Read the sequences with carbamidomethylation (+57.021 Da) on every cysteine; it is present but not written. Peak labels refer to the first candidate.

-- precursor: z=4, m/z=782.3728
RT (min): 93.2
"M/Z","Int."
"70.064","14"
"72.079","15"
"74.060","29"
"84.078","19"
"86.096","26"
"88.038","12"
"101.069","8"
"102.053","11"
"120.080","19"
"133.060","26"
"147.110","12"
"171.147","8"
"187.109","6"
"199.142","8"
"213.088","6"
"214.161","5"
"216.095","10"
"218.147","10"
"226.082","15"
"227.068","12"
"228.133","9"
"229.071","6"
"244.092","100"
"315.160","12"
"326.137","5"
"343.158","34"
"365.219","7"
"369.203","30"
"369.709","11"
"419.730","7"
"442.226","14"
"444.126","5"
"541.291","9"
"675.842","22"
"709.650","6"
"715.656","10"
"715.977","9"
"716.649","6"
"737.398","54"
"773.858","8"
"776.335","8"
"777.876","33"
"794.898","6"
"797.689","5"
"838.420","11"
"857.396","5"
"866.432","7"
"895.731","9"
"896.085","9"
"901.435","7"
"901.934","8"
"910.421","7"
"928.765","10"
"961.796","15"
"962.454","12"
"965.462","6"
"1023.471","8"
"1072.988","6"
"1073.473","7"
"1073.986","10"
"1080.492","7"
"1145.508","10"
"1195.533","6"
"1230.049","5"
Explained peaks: 147.110 = y1+ +K; 74.060 = y1++; 218.147 = y2+ +A; 365.219 = y3+ +F; 737.398 = y6+ +PQF; 369.203 = y6++; 419.730 = y7++ +T; 1072.988 = y20++; 244.092 = b2+ +DQ; 343.158 = b3+ +V; 442.226 = b4+ +V; 541.291 = b5+ +V; 226.082 = b2-H2O+; 227.068 = b2-NH3+; 326.137 = b3-NH3+; 88.038 = a1+; 216.095 = a2+; 315.160 = a3+; 777.876 = parent-H2O++++; 171.147 = int VV-CO; 199.142 = int VV; 228.133 = int QV; 70.064 = immonium P; 72.079 = immonium V; 86.096 = immonium L/I; 101.069 = immonium Q; 102.053 = immonium E; 120.080 = immonium F
Peptide candidates:
* DQVVVQIEAPGLEGTVGAQDDETPQFFAK, carrying a potassium ion in place of a proton (+37.956 Da) at an undetermined site - 0.40
Neutral mass: 3125.462 Da

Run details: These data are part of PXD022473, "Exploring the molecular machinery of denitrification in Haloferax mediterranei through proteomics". This one is from Haloferax mediterranei ATCC 33500. Sample details: strain: R-4 (ATCC 33500); material: membrane fraction (detergent micelles); genotype: wild type; treatment: anaerobic with 50 mM nitrate (denitrifying); time: 6 days anaerobic incubation; medium: 20% salt water with 0.5% yeast extract; extract: Triton X-100 solubilised membrane proteins; method: reversed-phase peptide LC, positive ESI QTOF, Auto MS/MS. Digestion enzyme: trypsin. Fragmentation = CID.